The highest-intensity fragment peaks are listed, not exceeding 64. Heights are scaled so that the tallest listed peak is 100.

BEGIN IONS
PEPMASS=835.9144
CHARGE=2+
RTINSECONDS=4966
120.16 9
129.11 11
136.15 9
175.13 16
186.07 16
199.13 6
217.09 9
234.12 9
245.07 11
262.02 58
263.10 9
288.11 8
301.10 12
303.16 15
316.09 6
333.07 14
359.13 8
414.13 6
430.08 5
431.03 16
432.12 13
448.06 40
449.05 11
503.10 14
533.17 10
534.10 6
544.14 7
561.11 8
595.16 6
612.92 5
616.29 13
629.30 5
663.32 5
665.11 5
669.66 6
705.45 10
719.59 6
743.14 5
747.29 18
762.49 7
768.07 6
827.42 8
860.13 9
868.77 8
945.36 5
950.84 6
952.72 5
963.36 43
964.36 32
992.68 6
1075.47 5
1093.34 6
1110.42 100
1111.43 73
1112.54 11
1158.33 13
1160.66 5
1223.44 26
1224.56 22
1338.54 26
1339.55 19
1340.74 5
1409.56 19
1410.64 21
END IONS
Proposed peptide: FNADIFESMLAEKR, 99%
Mods: none; Formula: C74H115N19O23S; Monoisotopic mass: 1669.8134 Da; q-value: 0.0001; Protein: 60S ribosomal protein L10 (XELAEV_18038083mg, A0A974H6K2); Residues: 176-189; Protein's organism: Xenopus laevis
Interpreted peaks: y9 1110.42, y9 13C 1111.43, b2 262.02, y8 963.36, b4 448.06, y8 13C 964.36, y11 1338.54, y10 1223.44, y10 13C 1224.56, y12 13C 1410.64, y12 1409.56, y11 13C 1339.55, y6 747.29, y1 175.13, b4-NH3 431.03, y2 303.16, y4 503.10, b3 333.07, y3 432.12, y5 616.29, b4 13C 449.05, b2-NH3 245.07, y12(2+) 705.45, a5 533.17, a2 234.12, b5 561.11, b5-NH3 544.14, y13(2+) 762.49, y3-H2O 414.13, b3-NH3 316.09, y9-NH3 1093.34, y11(2+) 669.66, b4-H2O 430.08, y8-H2O 945.36

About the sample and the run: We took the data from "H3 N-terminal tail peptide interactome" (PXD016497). The sample under study is from Xenopus laevis. Conditions of this sample: material: egg extract; extract: biotinylated H3.3 N-terminal tail peptide pull-down, streptavidin beads. Cleavage enzyme: trypsin. Which instrument and fragmentation? Orbitrap Fusion and HCD. Fragments were measured at unit resolution, so match them within 0.5 m/z.